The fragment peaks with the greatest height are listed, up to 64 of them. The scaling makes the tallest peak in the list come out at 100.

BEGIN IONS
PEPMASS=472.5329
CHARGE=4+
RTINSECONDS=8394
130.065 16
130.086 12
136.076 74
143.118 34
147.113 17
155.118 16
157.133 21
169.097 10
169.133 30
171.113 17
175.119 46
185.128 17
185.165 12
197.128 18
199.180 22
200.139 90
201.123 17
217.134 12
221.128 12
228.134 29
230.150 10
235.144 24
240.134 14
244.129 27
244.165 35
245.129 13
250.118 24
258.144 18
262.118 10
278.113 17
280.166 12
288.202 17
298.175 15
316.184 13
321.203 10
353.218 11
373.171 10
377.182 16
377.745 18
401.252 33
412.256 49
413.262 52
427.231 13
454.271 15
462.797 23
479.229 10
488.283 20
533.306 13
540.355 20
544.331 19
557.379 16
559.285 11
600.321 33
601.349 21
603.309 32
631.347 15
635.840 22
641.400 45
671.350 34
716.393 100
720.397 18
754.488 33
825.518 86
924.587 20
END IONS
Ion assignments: 147.11 y1, 244.17 y2, 412.26 y4, 540.36 y5, 641.40 y6, 321.20 y6^2, 754.49 y7, 377.75 y7^2, 825.52 y8, 413.26 y8^2, 924.59 y9, 462.80 y9^2, 544.33 y10^2, 601.35 y11^2, 130.09 y1-17, 298.18 y3-17, 143.12 internal VA-28, 157.13 internal AL-28, 169.10 internal PA, 169.13 internal PV-28, 171.11 internal VA, 185.13 internal AL, 197.13 internal PV, 201.12 internal VT, 230.15 internal TK, 250.12 internal NY-28, 262.12 internal FN, 278.11 internal NY, 377.18 internal NYV, 559.29 internal PVTFN, 136.08 Imm-Y
Rank 1: IKPVTFNYVALTKPAPK (99%)
Elemental formula: C91H147N21O22; Calculated mass: 1886.1030 Da; Explained intensity: 50%; Cleavages seen: 10 of 16; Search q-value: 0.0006; Precursor neutral mass: 1886.102 Da; Order taken from the database: I1-F6, P14-A15

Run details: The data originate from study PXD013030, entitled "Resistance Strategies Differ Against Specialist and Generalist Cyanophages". Recorded for this sample: organism: Synechococcus; treatment: uninfected. Enzyme used for proteolysis: trypsin. Fragmentation by HCD; spectra measured on Q Exactive.